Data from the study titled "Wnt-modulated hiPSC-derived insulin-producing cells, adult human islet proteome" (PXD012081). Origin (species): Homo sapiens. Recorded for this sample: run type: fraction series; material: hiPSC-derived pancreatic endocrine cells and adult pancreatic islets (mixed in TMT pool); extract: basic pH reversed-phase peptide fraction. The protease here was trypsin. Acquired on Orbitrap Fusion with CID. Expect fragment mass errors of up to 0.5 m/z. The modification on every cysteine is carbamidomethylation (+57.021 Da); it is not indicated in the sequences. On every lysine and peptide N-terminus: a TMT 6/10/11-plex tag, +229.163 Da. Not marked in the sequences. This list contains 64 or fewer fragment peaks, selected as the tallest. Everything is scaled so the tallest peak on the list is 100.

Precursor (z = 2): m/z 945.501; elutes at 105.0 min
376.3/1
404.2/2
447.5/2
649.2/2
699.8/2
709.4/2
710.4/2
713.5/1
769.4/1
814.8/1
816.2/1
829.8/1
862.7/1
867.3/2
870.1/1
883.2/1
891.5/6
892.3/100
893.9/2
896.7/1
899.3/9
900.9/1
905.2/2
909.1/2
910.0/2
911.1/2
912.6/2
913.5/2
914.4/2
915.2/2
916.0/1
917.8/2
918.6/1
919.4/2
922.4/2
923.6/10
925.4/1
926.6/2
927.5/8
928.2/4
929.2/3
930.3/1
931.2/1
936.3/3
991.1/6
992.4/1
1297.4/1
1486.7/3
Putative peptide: FDREVDIGIPDATGR [good, 90%]
Calculated monoisotopic mass: 1888.9846 Da | Share of listed intensity explained: 9% | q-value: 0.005 | Protein match: Transitional endoplasmic reticulum ATPase (VCP, P55072) | Organism: Homo sapiens | Observed mass: 1888.987 Da | Stretches of unproven order: F1-D2, R3-D6, I7-D11, A12-R15
Labelled peaks: y4 at 404.2 | y13^2 at 699.8 | y9 at 899.3 | precursor-18^2 at 936.3 | b11 at 1486.7